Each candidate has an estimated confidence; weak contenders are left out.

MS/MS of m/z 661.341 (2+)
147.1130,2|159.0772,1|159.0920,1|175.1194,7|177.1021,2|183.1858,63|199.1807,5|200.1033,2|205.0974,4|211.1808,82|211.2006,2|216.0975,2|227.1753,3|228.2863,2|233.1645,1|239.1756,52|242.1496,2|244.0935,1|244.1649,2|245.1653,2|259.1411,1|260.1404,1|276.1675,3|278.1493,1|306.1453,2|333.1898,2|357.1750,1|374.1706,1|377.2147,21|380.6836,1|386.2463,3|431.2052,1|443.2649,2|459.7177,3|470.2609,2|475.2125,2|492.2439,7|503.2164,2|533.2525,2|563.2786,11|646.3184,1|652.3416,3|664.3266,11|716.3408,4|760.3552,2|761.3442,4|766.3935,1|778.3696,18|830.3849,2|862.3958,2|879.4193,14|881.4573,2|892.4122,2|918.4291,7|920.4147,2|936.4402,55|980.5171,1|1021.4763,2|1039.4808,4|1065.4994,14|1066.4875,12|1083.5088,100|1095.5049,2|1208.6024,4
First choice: (+26)-VIFGTNTADTTR (0.80)
Fragment annotation:
internal-GT	159.0772
y1	175.1194
internal-FG-28	177.1021
internal-FG	205.0974
a2	211.1808
internal-TN	216.0975
b2	239.1756
y2-17	259.1411
y2	276.1675
internal-FGT	306.1453
internal-GTNT	374.1706
y3	377.2147
y7-18(2+)	380.6836
b3	386.2463
y8-18(2+)	431.2052
b4	443.2649
y9-18(2+)	459.7177
y4-17	475.2125
y4	492.2439
y10-18(2+)	533.2525
y5	563.2786
y6-18	646.3184
precursor-18(2+)	652.3416
y6	664.3266
y7-18	760.3552
y7-17	761.3442
y7	778.3696
y8-17	862.3958
y8	879.4193
y9-18	918.4291
y9	936.4402
y10-18	1065.4994
y10-17	1066.4875
y10	1083.5088

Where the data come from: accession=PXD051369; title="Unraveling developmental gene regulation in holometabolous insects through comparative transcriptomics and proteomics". The sample is from Bombyx mori. Conditions of this sample: material: whole animal; time: egg, freshly laid (white); stage: egg. Protease for the digest: trypsin. Fragment spectra were generated by HCD and measured on Orbitrap Exploris 480.